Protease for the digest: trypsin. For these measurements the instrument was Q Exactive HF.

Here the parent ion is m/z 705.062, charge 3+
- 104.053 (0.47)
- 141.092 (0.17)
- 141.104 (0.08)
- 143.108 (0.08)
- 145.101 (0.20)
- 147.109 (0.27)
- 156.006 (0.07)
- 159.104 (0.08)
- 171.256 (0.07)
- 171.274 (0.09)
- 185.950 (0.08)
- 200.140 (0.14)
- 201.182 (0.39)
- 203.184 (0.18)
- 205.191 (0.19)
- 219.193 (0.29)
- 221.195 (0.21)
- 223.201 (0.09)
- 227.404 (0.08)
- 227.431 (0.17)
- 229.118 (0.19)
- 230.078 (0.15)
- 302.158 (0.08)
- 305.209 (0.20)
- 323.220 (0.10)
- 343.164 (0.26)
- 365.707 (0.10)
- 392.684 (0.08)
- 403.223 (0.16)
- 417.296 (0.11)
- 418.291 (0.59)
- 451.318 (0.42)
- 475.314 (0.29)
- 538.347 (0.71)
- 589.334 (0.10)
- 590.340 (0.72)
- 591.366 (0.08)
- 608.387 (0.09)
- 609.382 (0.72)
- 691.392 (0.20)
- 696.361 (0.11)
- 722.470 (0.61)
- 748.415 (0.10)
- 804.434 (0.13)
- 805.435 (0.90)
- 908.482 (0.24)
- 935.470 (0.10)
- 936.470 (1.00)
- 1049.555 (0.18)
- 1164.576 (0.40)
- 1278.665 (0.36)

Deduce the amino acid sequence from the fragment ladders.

For precursor m/z 705.062 and charge 3+: neutral mass 2112.164 Da.

y series read C-terminus first; origin at water plus a proton (19.018):
y1 451.318: +432.300 = K(+304.21)
y2 538.347: +87.029 = S
y3 609.382: +71.035 = A
y4 722.470: +113.088 = L/I
MH+ minus the last y ion: 1390.70 = a gap of unknown composition

b-ion series, N-terminus onward, starting at 1.007 (a proton):
b1 418.291: +417.284 = L/I with the terminal +304.21
b2 475.314: +57.023 = G
b3 590.340: +115.026 = a gap consistent with D
b4 691.392: +101.052 = T
b5 748.415: +57.023 = G
b6 805.435: +57.020 = G
b7 936.470: +131.035 = M
b8 1049.555: +113.085 = L/I
b9 1164.576: +115.021 = D

The complement of y 722.470 lies 227.13 from b 1164.576: a gap that fits A + R, or L/I + N, or Q + V (order open)

Partial sequence: [+304.2054]-LG[gap 115.026]TGGMLD[gap 227.13]LASK[+304.2054]. Any L could be I.

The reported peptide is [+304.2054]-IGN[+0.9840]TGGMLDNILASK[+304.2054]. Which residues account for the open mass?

115.026 = N[+0.9840] (calculated 115.027)
227.13 = NI (calculated 227.127)
Whole peptide: calculated 2112.171 Da, measured 2112.164.

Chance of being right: 99%
Matched peaks: {"451.318": "y1", "538.347": "y2", "609.382": "y3", "722.470": "y4", "418.291": "b1", "475.314": "b2", "590.340": "b3", "691.392": "b4", "748.415": "b5", "805.435": "b6", "936.470": "b7", "1049.555": "b8", "1164.576": "b9", "591.366": "y3-H2O", "908.482": "a7", "229.118": "int(LD)", "230.078": "int(DN)", "104.053": "imm. M", "305.209": "intact tag"}